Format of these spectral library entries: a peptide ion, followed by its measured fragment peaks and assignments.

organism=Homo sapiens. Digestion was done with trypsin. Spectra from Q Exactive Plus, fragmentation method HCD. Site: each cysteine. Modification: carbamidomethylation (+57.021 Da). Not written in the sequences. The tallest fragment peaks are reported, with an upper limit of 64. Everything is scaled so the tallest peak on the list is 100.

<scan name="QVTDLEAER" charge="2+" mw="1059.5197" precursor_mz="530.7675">
<m_z>101.069 102.053 110.069 129.064 129.100 129.111 130.084 136.073 147.110 157.095 173.128 175.119 183.113 189.087 190.053 200.139 201.123 202.082 217.082 218.150 228.110 228.132 237.123 240.134 244.092 258.142 301.114 311.170 317.218 329.181 400.177 401.242 416.140 442.170 446.260 457.288 486.240 498.759 499.176 499.716 500.162 502.288 517.188 522.261 590.290 598.243 599.229 616.256 617.326 643.357 691.337 732.351 771.449 772.392 798.372 815.389 816.381 833.399 843.386 844.366 858.485 871.462 932.461 989.486</m_z>
<ab>6.86 4.52 10.56 14.21 47.09 4.95 7.43 9.31 15.56 7.25 10.97 20.07 15.30 4.12 26.73 7.58 17.00 4.00 6.32 21.70 13.07 18.58 9.47 4.90 5.16 8.49 8.60 5.49 14.60 9.08 4.94 4.94 11.14 4.52 5.71 4.91 8.54 5.10 5.55 5.90 4.02 47.71 9.97 5.40 4.04 4.68 5.48 6.85 50.24 14.23 4.69 52.34 4.41 14.45 9.11 6.95 4.57 100.00 4.24 4.02 4.28 13.60 4.53 5.32</ab>
<ion>"a1" "imm E" "" "" "" "" "" "" "" "" "" "y1" "" "" "" "a2" "" "" "" "" "" "b2" "" "" "" "" "" "b3-H2O" "" "b3" "" "" "" "" "" "" "" "" "" "" "" "" "" "" "" "" "" "" "y5" "" "" "y6" "" "" "" "y7-H2O" "" "y7" "" "" "" "" "y8" ""</ion>
</scan>
Match probability: 0.99

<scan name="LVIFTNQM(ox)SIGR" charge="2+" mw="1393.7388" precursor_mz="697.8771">
<m_z>101.071 102.055 110.071 115.087 120.081 127.086 129.102 130.065 130.086 136.076 141.102 143.118 147.113 155.081 157.133 159.078 159.091 169.097 169.133 173.128 175.119 183.113 185.092 185.165 187.144 197.128 199.180 201.086 201.123 204.135 213.159 215.138 230.113 232.140 233.131 233.164 240.133 243.134 244.165 261.158 272.171 276.167 326.243 579.290 643.352 644.365 645.359 731.389 732.379 757.394 805.418 814.423 821.387 844.486 845.472 858.442 859.432 922.439 953.461 1005.507 1052.507 1069.507 1118.595 1182.573</m_z>
<ab>21.57 25.44 57.52 14.73 94.92 7.89 83.11 16.63 27.03 52.59 12.67 15.42 40.09 10.17 8.74 8.48 30.40 12.94 33.84 16.54 38.48 8.75 10.06 88.82 32.62 18.74 13.42 10.86 21.11 8.14 100.00 33.18 8.56 23.02 12.12 27.03 12.00 12.68 20.69 14.37 12.15 12.78 13.57 13.71 8.22 23.35 11.99 16.94 8.80 20.67 10.11 13.22 13.35 26.27 8.31 33.47 15.64 35.77 8.36 44.36 10.21 36.38 33.20 15.04</ab>
<ion>"imm Q" "" "" "" "imm F" "" "" "" "" "" "" "" "" "" "" "" "" "" "" "" "y1" "" "" "a2" "" "" "" "" "" "" "b2" "" "" "y2" "" "" "" "" "" "" "" "" "b3" "y5" "y6-CH4SO" "" "" "" "" "y7-CH4SO" "" "" "y7" "" "" "y8-CH4SO" "" "y8" "" "y9-CH4SO" "" "y9" "y10-CH4SO" ""</ion>
</scan>
Match probability: 0.99

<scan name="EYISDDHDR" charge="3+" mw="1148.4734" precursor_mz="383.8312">
<m_z>102.055 107.049 110.072 112.087 115.050 119.049 120.081 129.102 130.086 131.082 136.040 136.076 147.043 147.113 157.061 158.092 173.128 175.071 175.119 177.102 201.123 202.086 203.067 207.113 212.102 214.106 219.113 230.081 235.107 246.181 247.108 249.161 253.092 262.613 265.118 271.620 272.170 286.151 287.950 288.202 290.145 303.176 305.917 311.172 323.910 329.132 360.224 363.643 372.649 402.246 427.205 429.194 429.689 457.277 479.148 531.289 540.314 542.232 603.301 604.311 657.257 694.348 726.282 744.290</m_z>
<ab>6.36 2.49 10.73 3.68 2.40 2.94 4.05 10.64 8.20 2.45 2.51 100.00 2.24 5.19 6.42 2.21 3.75 5.51 29.37 3.59 2.68 6.91 8.16 21.67 13.35 13.26 3.76 38.23 3.50 5.08 30.66 2.98 2.36 3.19 12.87 15.01 2.46 4.43 2.18 3.62 10.39 2.73 5.89 7.41 5.22 11.25 3.81 5.88 29.17 11.71 21.46 2.29 2.17 26.71 2.81 26.90 3.54 16.27 2.68 4.16 9.66 3.23 2.64 20.25</ab>
<ion>"a1" "" "imm H" "imm R-NH3" "" "" "" "" "" "" "" "imm Y" "" "" "" "y1-NH3" "int IS-CO" "int SD-CO" "y1" "" "int IS" "" "int SD" "" "" "y3 2+" "" "" "" "" "" "" "int DH" "y4-H2O 2+" "a2" "y4 2+" "" "" "" "" "y2" "" "" "" "" "y5 2+" "" "y6-H2O 2+" "y6 2+" "" "y3" "y7 2+" "" "" "" "" "" "y4" "" "" "y5" "" "y6-H2O" "y6"</ion>
</scan>
Match probability: 0.99

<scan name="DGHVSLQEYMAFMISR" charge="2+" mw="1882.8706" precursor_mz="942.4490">
<m_z>101.071 104.053 110.071 120.081 129.102 130.065 130.086 136.076 138.066 147.113 157.097 157.134 159.091 169.133 171.113 175.119 183.149 185.164 195.088 197.128 199.180 201.123 209.139 211.144 216.098 226.119 228.134 232.140 233.165 237.134 242.149 244.092 244.166 268.165 278.151 282.118 292.102 310.114 329.145 359.182 381.185 409.183 478.204 496.212 506.273 585.240 591.289 609.294 653.339 724.378 737.845 738.346 855.414 866.396 1018.483 1093.467 1147.522 1214.568 1275.589 1388.668 1458.664 1475.700 1574.762 1576.755</m_z>
<ab>12.51 8.00 50.78 41.04 19.32 8.00 8.26 19.97 5.40 13.04 5.81 5.31 7.10 4.96 4.61 24.60 7.28 5.11 4.91 5.87 5.91 9.28 5.95 5.00 5.50 4.68 5.37 6.28 5.44 6.30 9.52 12.49 7.00 5.22 4.71 4.92 10.91 100.00 4.68 5.34 11.63 29.88 10.53 12.82 6.35 5.56 8.11 6.63 5.18 8.79 4.64 8.12 7.89 6.29 14.42 5.02 14.48 4.87 19.43 17.14 7.93 53.81 16.83 5.08</ab>
<ion>"imm Q" "imm M" "imm H" "imm F" "" "" "" "imm Y" "" "" "" "" "" "" "" "y1" "" "" "int GH" "" "" "int SL" "int HV-CO" "" "" "" "" "" "" "int HV" "int LQ" "" "" "" "" "a3" "b3-H2O" "b3" "" "" "a4" "b4" "b5-H2O" "b5" "y4" "" "b6-H2O" "b6" "y5" "y6" "" "y12 2+" "y7" "b8" "y8" "" "y9" "" "y10" "y11" "y12-NH3" "y12" "y13" ""</ion>
</scan>
Match probability: 0.99